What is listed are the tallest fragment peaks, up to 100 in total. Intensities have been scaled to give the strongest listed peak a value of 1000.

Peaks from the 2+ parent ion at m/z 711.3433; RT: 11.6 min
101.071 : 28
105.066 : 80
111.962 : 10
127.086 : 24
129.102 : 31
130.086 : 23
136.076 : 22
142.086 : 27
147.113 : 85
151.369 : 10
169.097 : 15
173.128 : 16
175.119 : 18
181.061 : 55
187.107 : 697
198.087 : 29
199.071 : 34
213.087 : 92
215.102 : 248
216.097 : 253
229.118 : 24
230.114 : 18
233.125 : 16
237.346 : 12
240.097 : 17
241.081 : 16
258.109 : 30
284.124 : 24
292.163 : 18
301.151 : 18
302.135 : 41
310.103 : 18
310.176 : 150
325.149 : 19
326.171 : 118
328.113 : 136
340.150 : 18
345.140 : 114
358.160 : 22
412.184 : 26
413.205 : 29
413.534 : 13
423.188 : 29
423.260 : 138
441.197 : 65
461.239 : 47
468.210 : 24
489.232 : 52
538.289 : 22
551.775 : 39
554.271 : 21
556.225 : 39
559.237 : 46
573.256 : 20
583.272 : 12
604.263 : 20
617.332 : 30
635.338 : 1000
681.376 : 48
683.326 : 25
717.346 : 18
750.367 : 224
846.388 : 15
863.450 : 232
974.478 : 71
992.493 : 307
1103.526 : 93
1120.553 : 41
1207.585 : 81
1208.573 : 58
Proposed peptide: DVSQELDPDLYK
Conf.: 0.99
Not ruled out: n/a
Elemental formula: C62H96N14O24; Monoisotopic mass: 1420.6722 Da; Matched intensity: 85%; Backbone bonds with an ion: 10 of 11; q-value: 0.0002; Order not fixed by the main ion series: D1-V2
Peaks accounted for: 101.071: Imm-Q | 129.102: y1-H2O | 130.086: y1-NH3 | 136.076: Imm-Y | 147.113: y1 | 187.107: a2 | 198.087: internal SQ-H2O | 213.087: internal DP | 215.102: b2 | 216.097: internal SQ | 229.118: internal LD | 230.114: internal QE-CO | 240.097: internal QE-H2O | 258.109: internal QE | 284.124: b3-H2O | 292.163: y2-H2O | 302.135: b3 | 310.176: y2 | 326.171: internal LDP | 328.113: internal DPD | 340.150: internal ELD-H2O | 345.140: internal SQE | 358.160: internal ELD | 412.184: b4-H2O | 423.260: y3 | 441.197: internal LDPD | 489.232: internal PDLY | 538.289: y4 | 551.775: y9-H2O++ | 559.237: b5 | 617.332: y5-H2O | 635.338: y5 | 750.367: y6 | 863.450: y7 | 974.478: y8-H2O | 992.493: y8 | 1103.526: y9-NH3 | 1120.553: y9 | 1207.585: y10

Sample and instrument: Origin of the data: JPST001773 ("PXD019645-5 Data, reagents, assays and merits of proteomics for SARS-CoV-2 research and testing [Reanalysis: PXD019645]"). The proteins were cleaved with trypsin. The instrument in this experiment was Orbitrap Fusion Lumos.